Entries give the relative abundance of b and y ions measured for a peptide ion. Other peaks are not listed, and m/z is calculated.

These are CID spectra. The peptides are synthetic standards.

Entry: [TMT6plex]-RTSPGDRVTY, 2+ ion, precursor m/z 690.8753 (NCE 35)
283.129=30 (y2)
386.271=140 (b1)
404.203=70 (y7 2+)
422.230=300 (b6 2+)
487.319=30 (b2)
500.280=310 (b7 2+)
538.298=990 (y4)
549.815=100 (b8 2+)
574.351=70 (b3)
600.338=210 (b9 2+)
653.325=20 (y5)
671.404=10 (b4)
710.347=10 (y6)
728.425=30 (b5)
807.400=130 (y7)
843.452=1000 (b6)
894.432=100 (y8)
995.479=250 (y9)

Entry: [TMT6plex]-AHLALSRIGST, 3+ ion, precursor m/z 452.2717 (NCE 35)
207.098=10 (y2)
219.637=90 (b2 2+)
276.179=660 (b3 2+)
301.207=30 (b1)
311.697=1000 (b4 2+)
367.214=60 (y7 2+)
368.239=200 (b5 2+)
377.203=20 (y4)
402.732=60 (y8 2+)
411.755=30 (b6 2+)
438.266=840 (b2)
459.274=20 (y9 2+)
489.806=140 (b7 2+)
533.304=60 (y5)
546.348=90 (b8 2+)
551.350=70 (b3)
574.859=110 (b9 2+)
618.375=220 (b10 2+)
620.336=380 (y6)
622.387=100 (b4)
733.420=560 (y7)
735.471=30 (b5)
804.457=280 (y8)

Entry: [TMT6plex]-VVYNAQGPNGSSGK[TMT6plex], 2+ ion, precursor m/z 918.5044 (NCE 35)
329.239=350 (b1)
376.276=270 (y1)
428.307=380 (b2)
433.297=380 (y2)
520.329=200 (y3)
530.783=30 (y9 2+)
566.301=20 (y10 2+)
591.370=330 (b3)
607.361=110 (y4)
623.323=10 (y11 2+)
664.383=360 (y5)
704.855=40 (y12 2+)
705.413=510 (b4)
754.389=20 (y13 2+)
776.450=480 (b5)
778.426=80 (y6)
875.478=530 (y7)
932.500=1000 (y8)
961.530=400 (b7)
1058.583=60 (b8)
1060.558=290 (y9)
1131.596=360 (y10)
1172.626=200 (b9)
1229.648=80 (b10)
1245.639=390 (y11)
1316.680=60 (b11)
1403.712=80 (b12)
1408.702=380 (y12)
1460.733=100 (b13)
1507.770=310 (y13)

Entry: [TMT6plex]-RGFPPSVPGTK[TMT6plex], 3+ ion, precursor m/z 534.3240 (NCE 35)
295.684=40 (b3 2+)
316.202=490 (y4 2+)
344.211=40 (b4 2+)
365.737=20 (y5 2+)
376.276=150 (y1)
386.271=10 (b1)
392.737=50 (b5 2+)
436.253=430 (b6 2+)
457.779=20 (y7 2+)
477.323=220 (y2)
485.787=530 (b7 2+)
506.305=90 (y8 2+)
562.824=40 (b9 2+)
590.361=40 (b3)
613.348=60 (b10 2+)
631.398=1000 (y4)
730.466=20 (y5)
817.498=10 (y6)
871.499=120 (b6)
914.551=10 (y7)
970.567=330 (b7)

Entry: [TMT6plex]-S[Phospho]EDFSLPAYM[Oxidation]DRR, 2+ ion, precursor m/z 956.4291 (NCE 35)
331.220=40 (y2)
446.247=10 (y3)
636.314=10 (y10 2+)
641.238=60 (b3)
758.348=20 (y12 2+)
788.307=10 (b4)
827.383=10 (y6)
869.373=10 (b12 2+)
875.339=1000 (b5)
924.436=500 (y7)
988.423=10 (b6)
1037.520=10 (y8)
1271.620=80 (y10)
1581.638=40 (b11)

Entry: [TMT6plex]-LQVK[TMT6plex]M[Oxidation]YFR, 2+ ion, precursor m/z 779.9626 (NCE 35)
322.187=154 (y2)
343.254=885 (b1)
471.313=731 (b2)
485.251=250 (y3)
495.276=58 (y5 2+)
537.841=38 (b5 2+)
544.810=115 (y6 2+)
570.381=539 (b3)
608.839=461 (y7 2+)
619.373=231 (b6 2+)
632.286=269 (y4)
692.907=808 (b7 2+)
927.639=596 (b4)
989.544=404 (y5)
1074.675=135 (b5)
1088.612=519 (y6)
1216.671=1000 (y7)
1237.738=173 (b6)
1384.806=827 (b7)

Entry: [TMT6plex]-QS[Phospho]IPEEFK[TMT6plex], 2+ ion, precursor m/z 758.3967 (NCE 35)
358.229=120 (b1)
376.276=80 (y1)
523.344=110 (y2)
525.227=30 (b2)
638.311=40 (b3)
652.387=60 (y3)
735.364=30 (b4)
781.429=20 (y4)
864.407=30 (b5)
878.482=1000 (y5)
991.566=280 (y6)
993.449=40 (b6)
1140.518=30 (b7)
1158.565=20 (y7)

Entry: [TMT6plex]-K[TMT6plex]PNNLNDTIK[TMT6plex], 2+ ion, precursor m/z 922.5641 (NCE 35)
376.276=280 (y1)
489.360=90 (y2)
570.351=20 (b6 2+)
587.428=850 (b1)
590.407=630 (y3)
627.864=100 (b7 2+)
678.388=50 (b8 2+)
705.434=80 (y4)
734.930=30 (b9 2+)
798.524=70 (b3)
819.477=110 (y5)
912.567=100 (b4)
932.561=30 (y6)
1025.651=80 (b5)
1046.604=60 (y7)
1139.694=60 (b6)
1160.647=20 (y8)
1254.721=690 (b7)
1257.700=1000 (y9)
1355.768=60 (b8)
1468.852=150 (b9)